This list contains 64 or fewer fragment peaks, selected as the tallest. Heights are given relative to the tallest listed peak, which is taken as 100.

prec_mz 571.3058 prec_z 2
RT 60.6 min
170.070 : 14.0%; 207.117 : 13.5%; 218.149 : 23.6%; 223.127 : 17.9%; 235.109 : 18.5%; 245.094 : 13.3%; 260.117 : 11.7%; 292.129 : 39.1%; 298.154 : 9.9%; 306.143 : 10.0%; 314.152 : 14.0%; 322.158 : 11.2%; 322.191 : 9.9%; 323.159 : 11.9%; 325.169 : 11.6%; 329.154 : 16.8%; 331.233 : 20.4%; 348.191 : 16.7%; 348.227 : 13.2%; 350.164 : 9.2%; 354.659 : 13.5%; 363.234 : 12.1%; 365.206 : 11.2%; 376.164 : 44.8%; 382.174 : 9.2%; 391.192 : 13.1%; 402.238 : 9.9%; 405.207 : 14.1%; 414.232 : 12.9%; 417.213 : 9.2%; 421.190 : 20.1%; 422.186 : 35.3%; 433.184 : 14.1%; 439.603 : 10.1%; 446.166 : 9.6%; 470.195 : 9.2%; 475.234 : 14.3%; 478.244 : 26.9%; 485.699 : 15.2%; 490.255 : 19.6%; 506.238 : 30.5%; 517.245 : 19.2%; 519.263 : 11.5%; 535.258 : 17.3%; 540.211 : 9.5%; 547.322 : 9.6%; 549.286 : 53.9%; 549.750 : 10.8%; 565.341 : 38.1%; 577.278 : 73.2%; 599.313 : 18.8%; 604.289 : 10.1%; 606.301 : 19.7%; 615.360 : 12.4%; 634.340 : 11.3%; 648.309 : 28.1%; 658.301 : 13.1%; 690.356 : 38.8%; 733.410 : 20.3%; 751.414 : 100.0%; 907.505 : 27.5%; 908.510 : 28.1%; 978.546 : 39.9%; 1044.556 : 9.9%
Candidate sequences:
- YAGVWYAIAK - 0.99
Modified residues: none
Formula: C57H80N12O13
Calculated monoisotopic mass: 1140.5968 Da
Error: +0.2 ppm
Explained intensity: 42%
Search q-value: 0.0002
Protein match: Plasma retinol-binding protein II (rbp4, A0A8C9X4P9)
Location: 35-44
Measured neutral mass: 1140.597 Da
Peak labels:
m/z 218.15: y2
m/z 235.11: b2
m/z 292.13: b3
m/z 331.23: y3
m/z 348.19: internal-YAI
m/z 391.19: b4
m/z 421.19: internal-WYA
m/z 506.24: internal-GVWY
m/z 549.29: a5
m/z 565.34: y5
m/z 577.28: b5
m/z 751.41: y6
m/z 907.51: y8
m/z 908.51: y8 iso1
m/z 978.55: y9

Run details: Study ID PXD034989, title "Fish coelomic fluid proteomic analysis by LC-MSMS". Digestion protease: trypsin. The data come from timsTOF Pro.